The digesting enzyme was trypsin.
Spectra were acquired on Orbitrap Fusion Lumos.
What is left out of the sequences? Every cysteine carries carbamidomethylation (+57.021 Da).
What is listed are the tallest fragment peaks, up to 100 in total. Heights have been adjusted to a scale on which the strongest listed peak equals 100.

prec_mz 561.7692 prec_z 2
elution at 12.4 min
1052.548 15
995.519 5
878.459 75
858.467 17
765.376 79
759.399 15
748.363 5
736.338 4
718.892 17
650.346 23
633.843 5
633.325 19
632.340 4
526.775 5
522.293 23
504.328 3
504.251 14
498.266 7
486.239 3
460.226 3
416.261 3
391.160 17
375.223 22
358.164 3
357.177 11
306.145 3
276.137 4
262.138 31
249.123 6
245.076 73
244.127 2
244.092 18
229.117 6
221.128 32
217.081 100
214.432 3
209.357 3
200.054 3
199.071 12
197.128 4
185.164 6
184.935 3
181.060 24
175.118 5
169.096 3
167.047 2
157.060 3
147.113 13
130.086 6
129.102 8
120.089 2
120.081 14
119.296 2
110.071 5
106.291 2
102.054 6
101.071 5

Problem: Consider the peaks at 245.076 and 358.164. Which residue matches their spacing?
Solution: Subtraction gives 113.088, which matches the residue mass of leucine or isoleucine (L/I) (113.084).

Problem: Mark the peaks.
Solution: 101.071 (immonium Q), 102.054 (immonium E), 120.081 (immonium F), 129.102 (y1-H2O), 130.086 (y1-NH3), 147.113 (y1), 217.081 (a2), 229.117 (LD internal), 244.092 (DQ internal), 244.127 (y2-H2O), 245.076 (b2), 262.138 (y2), 357.177 (LDQ internal), 358.164 (b3), 375.223 (y3), 391.160 (DQF internal), 504.251 (y8 2+), 522.293 (y4), 632.340 (y5-H2O), 633.325 (y5-NH3), 650.346 (y5), 765.376 (y6), 878.459 (y7)

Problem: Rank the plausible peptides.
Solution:
#1 DELDQFLDK - very strong, 99%

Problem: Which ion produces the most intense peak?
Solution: At m/z 217.081: a2, corresponding to the first 2 residues (DE), charge 1+, minus CO.

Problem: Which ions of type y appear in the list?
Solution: y1, y2, y3, y4, y5, y6, y7 and y8.

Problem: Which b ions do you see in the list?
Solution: b2 and b3.